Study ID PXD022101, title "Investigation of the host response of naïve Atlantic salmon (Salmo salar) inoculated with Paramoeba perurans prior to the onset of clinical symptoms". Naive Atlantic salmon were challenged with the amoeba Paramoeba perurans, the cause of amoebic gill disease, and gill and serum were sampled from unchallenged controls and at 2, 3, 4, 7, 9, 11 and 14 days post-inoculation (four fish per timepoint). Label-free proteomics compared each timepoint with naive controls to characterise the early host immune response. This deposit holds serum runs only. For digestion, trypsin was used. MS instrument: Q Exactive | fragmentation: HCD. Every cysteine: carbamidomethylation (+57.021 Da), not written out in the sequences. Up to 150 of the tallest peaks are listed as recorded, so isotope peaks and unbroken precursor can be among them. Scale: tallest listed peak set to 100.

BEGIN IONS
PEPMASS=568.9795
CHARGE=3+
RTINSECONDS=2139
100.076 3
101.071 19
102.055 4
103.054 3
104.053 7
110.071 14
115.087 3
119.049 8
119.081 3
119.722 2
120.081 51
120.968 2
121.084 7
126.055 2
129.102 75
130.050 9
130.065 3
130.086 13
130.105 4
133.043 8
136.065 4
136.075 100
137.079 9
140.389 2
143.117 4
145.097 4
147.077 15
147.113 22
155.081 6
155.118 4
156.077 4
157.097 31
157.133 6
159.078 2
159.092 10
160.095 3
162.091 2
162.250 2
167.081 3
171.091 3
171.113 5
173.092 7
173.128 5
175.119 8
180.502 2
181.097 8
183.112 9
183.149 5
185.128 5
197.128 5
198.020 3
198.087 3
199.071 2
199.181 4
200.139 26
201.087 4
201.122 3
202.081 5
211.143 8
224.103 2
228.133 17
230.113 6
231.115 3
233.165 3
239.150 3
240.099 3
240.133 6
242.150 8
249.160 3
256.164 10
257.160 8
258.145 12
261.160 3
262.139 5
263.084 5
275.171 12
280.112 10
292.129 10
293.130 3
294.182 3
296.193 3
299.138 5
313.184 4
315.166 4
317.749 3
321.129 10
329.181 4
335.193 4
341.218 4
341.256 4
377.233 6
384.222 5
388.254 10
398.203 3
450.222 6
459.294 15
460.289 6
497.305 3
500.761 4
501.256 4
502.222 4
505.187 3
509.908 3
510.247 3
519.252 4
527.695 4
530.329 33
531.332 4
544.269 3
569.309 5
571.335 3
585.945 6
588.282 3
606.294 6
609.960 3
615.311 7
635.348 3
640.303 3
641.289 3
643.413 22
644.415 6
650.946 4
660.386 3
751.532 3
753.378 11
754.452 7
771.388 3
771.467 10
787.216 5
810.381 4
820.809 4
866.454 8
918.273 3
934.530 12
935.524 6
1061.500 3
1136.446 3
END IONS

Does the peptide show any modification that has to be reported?
Modifications to report: none.

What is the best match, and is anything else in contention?
GVATQSNIYQIAALQK 99%

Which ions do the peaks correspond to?
  101.071 imm. Q
  129.102 a2
  130.086 y1-17
  136.075 imm. Y
  137.079 imm. Y 13C
  143.117 VA-28 internal
  145.097 AT-28 internal
  147.113 y1
  155.081 AT-18 internal
  157.097 b2
  157.133 IA-28 internal
  171.113 VA internal
  173.092 AT internal
  185.128 IA internal
  200.139 a3
  202.081 SN internal
  228.133 b3
  230.113 TQ internal
  242.150 QI internal
  256.164 IAA internal
  257.160 y2-18
  258.145 y2-17
  275.171 y2
  292.129 YQ internal
  293.130 YQ internal 13C
  313.184 QIA internal
  315.166 SNI internal
  329.181 b4
  384.222 QIAA internal
  388.254 y3
  459.294 y4
  519.252 NIYQ internal
  530.329 y5
  531.332 y5 13C
  544.269 b6
  640.303 b7-18
  641.289 b7-17
  643.413 y6
  644.415 y6 13C
  754.452 y7-17
  771.388 b8
  771.467 y7
  934.530 y8

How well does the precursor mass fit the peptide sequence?
The calculated m/z is 568.9808, so the error is -2.3 ppm.